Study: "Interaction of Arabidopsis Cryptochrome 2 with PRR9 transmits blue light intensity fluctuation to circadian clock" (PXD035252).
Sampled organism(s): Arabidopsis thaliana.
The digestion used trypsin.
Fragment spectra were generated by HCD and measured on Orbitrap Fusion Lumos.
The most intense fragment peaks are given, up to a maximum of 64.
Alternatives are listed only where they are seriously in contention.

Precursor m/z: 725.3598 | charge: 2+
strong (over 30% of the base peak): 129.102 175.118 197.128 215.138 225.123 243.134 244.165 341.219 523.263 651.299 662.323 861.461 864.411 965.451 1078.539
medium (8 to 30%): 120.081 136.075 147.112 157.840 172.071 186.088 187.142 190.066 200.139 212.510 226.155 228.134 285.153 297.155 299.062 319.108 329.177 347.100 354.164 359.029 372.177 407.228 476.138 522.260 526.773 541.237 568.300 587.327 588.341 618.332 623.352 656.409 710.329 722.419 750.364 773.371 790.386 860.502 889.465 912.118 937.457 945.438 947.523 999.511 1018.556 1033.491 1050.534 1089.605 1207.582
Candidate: ELELTNVEDYPK (secure)
PTMs: none | Precursor mass error: +1.1 ppm | Bond coverage: 10 of 11 | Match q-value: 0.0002
Matched peaks:
129.102  y1-H2O
136.075  Imm-Y
147.112  y1
215.138  a2
225.123  b2-H2O
226.155  y2-H2O
243.134  b2
244.165  y2
354.164  b3-H2O
372.177  b3
407.228  y3
522.260  y4
568.300  b5-H2O
651.299  y5
750.364  y6
864.411  y7
965.451  y8
1078.539  y9
1207.582  y10